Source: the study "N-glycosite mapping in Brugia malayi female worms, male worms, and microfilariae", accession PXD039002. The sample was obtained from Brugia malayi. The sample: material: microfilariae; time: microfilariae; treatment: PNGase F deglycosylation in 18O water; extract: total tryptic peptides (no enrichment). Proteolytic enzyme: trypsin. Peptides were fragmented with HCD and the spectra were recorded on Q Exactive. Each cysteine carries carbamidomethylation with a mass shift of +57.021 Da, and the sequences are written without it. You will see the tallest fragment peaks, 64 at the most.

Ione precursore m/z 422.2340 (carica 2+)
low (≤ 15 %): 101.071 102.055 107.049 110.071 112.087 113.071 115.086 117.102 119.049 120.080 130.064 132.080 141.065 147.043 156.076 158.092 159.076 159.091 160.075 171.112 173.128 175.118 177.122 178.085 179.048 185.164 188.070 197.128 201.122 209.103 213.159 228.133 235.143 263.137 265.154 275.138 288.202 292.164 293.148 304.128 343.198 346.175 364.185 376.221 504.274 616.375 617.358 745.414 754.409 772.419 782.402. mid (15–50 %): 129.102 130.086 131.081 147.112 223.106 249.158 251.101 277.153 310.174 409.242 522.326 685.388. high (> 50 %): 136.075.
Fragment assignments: y1 147.11, y2 310.17, y3 409.24, y4 522.33, y5 685.39, y5 2+ 343.20, y6 772.42, b2 159.08, y1-H2O 129.10, y1-NH3 130.09, y2-H2O 292.16, y2-NH3 293.15, y6-H2O 754.41, b2-H2O 141.07, b3-H2O 304.13, a2 131.08, int(LV-CO) 185.16, int(LV) 213.16, int(SY-CO) 223.11, int(VY-CO) 235.14, int(YL-CO) 249.16, int(SY) 251.10, int(VY) 263.14, int(YL) 277.15, int(SYL-H2O) 346.18, int(SYL) 364.19, int(YLV) 376.22, Imm-Y 136.08
Putative IDs:
1. ASYLVYK, near certain, 99%
PTMs: none; Chemical formula: C41H62N8O11; Mass error: -0.4 ppm; Share of listed intensity explained: 79%; Cleavages seen: 6 of 6; Protein: Bm2700 (Bm2700, A0A1I9GD78); Precursor neutral mass: 842.453 Da